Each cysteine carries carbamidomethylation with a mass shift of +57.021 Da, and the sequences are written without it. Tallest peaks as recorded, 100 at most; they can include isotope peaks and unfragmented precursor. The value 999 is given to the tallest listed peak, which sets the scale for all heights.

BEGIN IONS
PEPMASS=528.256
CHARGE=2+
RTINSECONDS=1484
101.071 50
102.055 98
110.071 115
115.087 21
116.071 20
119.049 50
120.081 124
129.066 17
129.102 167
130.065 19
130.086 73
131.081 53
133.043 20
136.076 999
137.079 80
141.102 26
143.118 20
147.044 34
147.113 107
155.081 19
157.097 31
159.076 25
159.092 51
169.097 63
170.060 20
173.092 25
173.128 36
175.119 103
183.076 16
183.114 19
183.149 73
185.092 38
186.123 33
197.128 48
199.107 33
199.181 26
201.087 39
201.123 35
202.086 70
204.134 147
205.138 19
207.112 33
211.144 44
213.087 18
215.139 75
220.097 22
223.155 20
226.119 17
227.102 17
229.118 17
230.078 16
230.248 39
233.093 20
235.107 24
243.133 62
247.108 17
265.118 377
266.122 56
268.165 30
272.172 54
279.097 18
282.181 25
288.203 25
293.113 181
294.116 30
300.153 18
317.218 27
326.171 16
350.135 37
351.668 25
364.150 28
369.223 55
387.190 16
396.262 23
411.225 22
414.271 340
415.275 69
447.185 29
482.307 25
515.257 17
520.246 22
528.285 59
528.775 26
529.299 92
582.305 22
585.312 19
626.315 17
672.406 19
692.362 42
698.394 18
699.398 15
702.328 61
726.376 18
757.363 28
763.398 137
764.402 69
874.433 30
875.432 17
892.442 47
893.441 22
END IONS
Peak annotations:
102.055 → Imm-E
129.102 → y1-H2O+
130.086 → y1-NH3+
136.076 → Imm-Y
137.079 → Imm-Y M+1
147.113 → y1+
173.092 → EA-CO internal
183.076 → EA-H2O internal
183.149 → PI-CO internal
185.092 → DP-CO internal
186.123 → y2-H2O+
201.087 → EA internal
204.134 → y2+
205.138 → y2+ M+1
207.112 → AY-CO internal
211.144 → PI internal
213.087 → DP internal
235.107 → AY internal
265.118 → a2+
266.122 → a2+ M+1
268.165 → PIG internal
279.097 → YD internal
293.113 → b2+
294.116 → b2+ M+1
317.218 → y3+
326.171 → DPI internal
350.135 → AYD internal
364.150 → b3+
396.262 → y4-H2O+
414.271 → y4+
415.275 → y4+ M+1
447.185 → AYDP internal
692.362 → y6+
763.398 → y7+
764.402 → y7+ M+1
874.433 → y8-H2O+
875.432 → y8-H2O+ M+1
892.442 → y8+
893.441 → y8+ M+1
Suggested sequence: YEAYDPIGK (99%)
Calculated monoisotopic mass: 1054.4971 Da
Explained intensity: 63%
Source protein: Kin of IRRE-like protein 1 (KIRREL1, Q96J84)
Residues: 721-729
Precursor neutral mass: 1054.497 Da

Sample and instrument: Biological source: Homo sapiens. Experimental condition: run type: fraction series; strain: HCCLM3; material: cells; health: hepatocellular carcinoma; method: Q Exactive, data-dependent LC-MS/MS. Precursor fragmentation: HCD.